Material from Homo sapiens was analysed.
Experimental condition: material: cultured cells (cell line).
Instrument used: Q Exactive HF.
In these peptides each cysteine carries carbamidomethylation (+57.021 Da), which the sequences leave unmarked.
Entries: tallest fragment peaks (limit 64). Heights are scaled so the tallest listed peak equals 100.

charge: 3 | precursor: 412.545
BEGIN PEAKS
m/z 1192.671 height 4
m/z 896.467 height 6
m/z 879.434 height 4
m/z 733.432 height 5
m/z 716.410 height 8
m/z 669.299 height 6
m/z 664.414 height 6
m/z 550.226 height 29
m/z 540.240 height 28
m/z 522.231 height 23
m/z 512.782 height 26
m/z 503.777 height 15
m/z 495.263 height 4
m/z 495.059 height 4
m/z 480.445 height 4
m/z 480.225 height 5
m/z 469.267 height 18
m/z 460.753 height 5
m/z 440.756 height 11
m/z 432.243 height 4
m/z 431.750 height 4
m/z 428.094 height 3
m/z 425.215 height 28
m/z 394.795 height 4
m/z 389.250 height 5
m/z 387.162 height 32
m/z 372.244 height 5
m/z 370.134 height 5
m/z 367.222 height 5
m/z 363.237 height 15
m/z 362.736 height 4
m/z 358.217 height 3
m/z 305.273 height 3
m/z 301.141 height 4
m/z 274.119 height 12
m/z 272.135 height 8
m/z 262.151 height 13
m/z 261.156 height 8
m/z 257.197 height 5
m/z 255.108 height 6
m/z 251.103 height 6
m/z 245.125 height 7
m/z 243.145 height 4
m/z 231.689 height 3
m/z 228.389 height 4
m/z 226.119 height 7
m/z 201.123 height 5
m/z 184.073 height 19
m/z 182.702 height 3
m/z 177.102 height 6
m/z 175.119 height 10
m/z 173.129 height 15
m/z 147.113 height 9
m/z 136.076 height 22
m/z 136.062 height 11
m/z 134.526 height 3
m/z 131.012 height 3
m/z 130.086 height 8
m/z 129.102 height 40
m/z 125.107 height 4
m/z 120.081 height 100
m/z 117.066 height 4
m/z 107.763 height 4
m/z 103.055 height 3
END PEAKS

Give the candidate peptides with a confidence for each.
LSGFS(ph)FKKNK
Conf.: secure, 99%

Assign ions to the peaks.
147.11 y(1), 261.16 y(2), 389.25 y(3), 664.41 y(5), 201.12 b(2), 129.10 y(1)-H2O, 130.09 y(1)-NH3, 243.15 y(2)-H2O, 733.43 y(6)-H3PO4, 367.22 y(6)-H3PO4++, 440.76 y(7)-H3PO4++, 469.27 y(8)-H3PO4++, 512.78 y(9)-H3PO4++, 173.13 a(2), 120.08 immonium F

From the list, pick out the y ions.
y1, y2, y3 and y5.